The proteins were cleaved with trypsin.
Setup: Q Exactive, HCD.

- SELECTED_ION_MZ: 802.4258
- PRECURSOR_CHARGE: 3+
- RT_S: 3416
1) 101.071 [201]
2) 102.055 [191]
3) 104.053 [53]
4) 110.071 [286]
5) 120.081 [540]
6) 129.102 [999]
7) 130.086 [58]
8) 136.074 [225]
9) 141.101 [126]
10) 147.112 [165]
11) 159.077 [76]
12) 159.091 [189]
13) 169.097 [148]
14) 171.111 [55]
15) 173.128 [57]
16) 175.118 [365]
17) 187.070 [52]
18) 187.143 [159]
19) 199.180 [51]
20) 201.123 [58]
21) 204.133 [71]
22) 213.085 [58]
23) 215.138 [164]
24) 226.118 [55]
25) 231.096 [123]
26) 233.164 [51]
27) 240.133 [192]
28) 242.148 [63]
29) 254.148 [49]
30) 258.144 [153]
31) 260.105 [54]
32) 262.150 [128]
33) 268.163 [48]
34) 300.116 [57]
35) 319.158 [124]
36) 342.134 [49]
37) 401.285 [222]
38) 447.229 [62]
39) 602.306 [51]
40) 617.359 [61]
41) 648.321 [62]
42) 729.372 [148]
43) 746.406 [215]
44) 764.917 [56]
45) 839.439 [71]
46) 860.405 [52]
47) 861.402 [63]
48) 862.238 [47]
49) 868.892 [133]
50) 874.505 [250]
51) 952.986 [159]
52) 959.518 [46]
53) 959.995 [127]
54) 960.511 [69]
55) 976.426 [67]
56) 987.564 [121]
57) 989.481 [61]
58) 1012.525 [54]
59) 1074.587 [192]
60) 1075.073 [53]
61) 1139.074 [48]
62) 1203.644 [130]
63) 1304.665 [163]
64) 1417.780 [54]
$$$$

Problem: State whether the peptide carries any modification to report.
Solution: Nope.

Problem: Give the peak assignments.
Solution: y1 +R at 175.118, y3 +LL at 401.285, y5 +TD at 617.359, y6 +E at 746.406, y7 +K at 874.505, y8 +L at 987.564, y10 +ES at 1203.644, y12 +LT at 1417.780, y16++ at 959.518, y19++ +ETE at 1139.074, b2 +KE at 258.144, b6 at 729.372, b7 +M at 860.405, y13-NH3++ at 764.917, b2-H2O at 240.133, imm. Q at 101.071, imm. E at 102.055, imm. M at 104.053

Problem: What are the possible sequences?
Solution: KETELQMQLTESLKETDLLR
Confidence in the match: 0.99

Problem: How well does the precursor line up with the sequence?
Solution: theoretical_mz=802.4246; error=+1.5 ppm.

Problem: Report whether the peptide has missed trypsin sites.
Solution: Cleavage did not occur after K1 and K14; the total is 2.

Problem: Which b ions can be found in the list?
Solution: b2, b6 and b7.